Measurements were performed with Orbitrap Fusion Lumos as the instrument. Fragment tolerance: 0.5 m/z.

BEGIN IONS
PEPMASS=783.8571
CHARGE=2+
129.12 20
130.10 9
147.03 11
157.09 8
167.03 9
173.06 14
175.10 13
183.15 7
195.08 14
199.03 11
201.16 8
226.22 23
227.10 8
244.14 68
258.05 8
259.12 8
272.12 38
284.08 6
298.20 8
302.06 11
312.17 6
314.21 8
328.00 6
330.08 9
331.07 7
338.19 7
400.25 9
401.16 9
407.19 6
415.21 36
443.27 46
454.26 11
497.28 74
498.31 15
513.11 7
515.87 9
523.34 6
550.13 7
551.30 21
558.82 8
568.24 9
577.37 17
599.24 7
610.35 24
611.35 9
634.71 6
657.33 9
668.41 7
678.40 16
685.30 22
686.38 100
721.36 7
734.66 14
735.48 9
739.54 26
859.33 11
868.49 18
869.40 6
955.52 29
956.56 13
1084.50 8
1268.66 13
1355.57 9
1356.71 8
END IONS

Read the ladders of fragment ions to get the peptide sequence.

At charge 2+, a precursor m/z of 783.8571 gives a neutral mass of 1565.700 Da.

y series | from C-terminus | start H2O + H+ (19.018):
y1 175.10: +156.08 = R
y2 272.12: +97.02 = P
y3 400.25: +128.13 = K/Q
y4 497.28: +97.03 = P
y5 610.35: +113.07 = L/I
y6 739.54: +129.19 = E
y7 868.49: +128.95 = E
y8 955.52: +87.03 = S
y9 1084.50: +128.98 = E
Last y -> MH+ (whole peptide): 482.21 = residues left unassigned

Together the steps give (482.21 Da)ESEELP(K/Q)PR, with each open stretch written as its mass. L stands for leucine or isoleucine, which have the same mass.

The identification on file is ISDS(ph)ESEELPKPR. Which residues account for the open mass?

The gap of 482.21 is ISDS(ph), calculated 482.141.
The whole peptide comes to 1565.697 Da, against 1565.700 measured.

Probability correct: 98%
Assignments: 157.09 y1-H2O; 173.06 a2; 175.10 y1; 183.15 b2-H2O; 201.16 b2; 272.12 y2; 298.20 b3-H2O; 400.25 y3; 497.28 y4; 498.31 y4 iso1; 577.37 y10-H3PO4^2; 599.24 b11-H3PO4^2; 610.35 y5; 611.35 y5 iso1; 634.71 y11-H3PO4^2; 678.40 y12-H3PO4^2; 721.36 y6-H2O; 739.54 y6; 859.33 b8-H3PO4; 868.49 y7; 869.40 y7 iso1; 955.52 y8; 956.56 y8 iso1; 1084.50 y9; 1268.66 y11-H3PO4; 1355.57 y12-H3PO4; 1356.71 y12-H3PO4 iso1